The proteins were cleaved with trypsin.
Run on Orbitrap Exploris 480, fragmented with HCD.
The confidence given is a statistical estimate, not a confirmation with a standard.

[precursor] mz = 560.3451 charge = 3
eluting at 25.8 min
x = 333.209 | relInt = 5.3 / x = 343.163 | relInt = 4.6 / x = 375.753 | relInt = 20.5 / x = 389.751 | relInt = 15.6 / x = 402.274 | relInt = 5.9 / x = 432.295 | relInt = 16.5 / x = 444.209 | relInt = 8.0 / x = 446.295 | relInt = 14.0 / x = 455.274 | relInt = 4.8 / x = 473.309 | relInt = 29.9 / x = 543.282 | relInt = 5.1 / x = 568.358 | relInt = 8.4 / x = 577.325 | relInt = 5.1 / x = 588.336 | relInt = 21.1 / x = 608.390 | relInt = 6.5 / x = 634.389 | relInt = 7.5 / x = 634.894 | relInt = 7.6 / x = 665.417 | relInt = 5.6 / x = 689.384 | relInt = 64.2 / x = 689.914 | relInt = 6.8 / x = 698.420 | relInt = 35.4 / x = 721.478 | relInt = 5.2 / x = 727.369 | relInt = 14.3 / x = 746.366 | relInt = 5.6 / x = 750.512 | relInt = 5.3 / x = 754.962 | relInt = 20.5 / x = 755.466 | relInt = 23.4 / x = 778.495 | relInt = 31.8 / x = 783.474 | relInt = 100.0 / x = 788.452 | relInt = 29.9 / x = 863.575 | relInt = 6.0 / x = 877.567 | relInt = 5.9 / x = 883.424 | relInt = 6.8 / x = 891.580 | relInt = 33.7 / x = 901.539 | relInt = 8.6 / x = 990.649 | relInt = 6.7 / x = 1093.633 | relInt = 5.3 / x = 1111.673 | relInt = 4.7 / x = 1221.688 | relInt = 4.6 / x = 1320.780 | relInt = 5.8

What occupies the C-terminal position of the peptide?
Lysine, symbol K.

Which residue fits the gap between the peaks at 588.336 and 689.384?
The observed gap, 101.048, agrees with the residue mass of threonine (T), 101.048.

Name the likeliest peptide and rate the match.
LGIQRPLLVTDAGVVK (secure, 99%)

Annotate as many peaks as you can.
402.274: y4
473.309: y5
588.336: y6
689.384: y7
788.452: y8
901.539: y9
1111.673: y11
634.389: y12(2+)
698.420: y13(2+)
754.962: y14(2+)
783.474: y15(2+)
568.358: b5
665.417: b6
333.209: b6(2+)
778.495: b7
389.751: b7(2+)
891.580: b8
446.295: b8(2+)
990.649: b9
689.914: y13-NH3(2+)
343.163: int DAGV
455.274: int GIQR
634.894: y12(2+) isotope
755.466: y14(2+) isotope

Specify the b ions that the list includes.
b5, b6, b7, b8 and b9.

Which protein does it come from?
Alcohol dehydrogenase, iron-containing (MXAN_5629, Q1D0Q5), residues 38 to 53.

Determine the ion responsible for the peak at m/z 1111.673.
mz=1111.673; ion=y11; description=the last 11 residues (PLLVTDAGVVK), charge 1+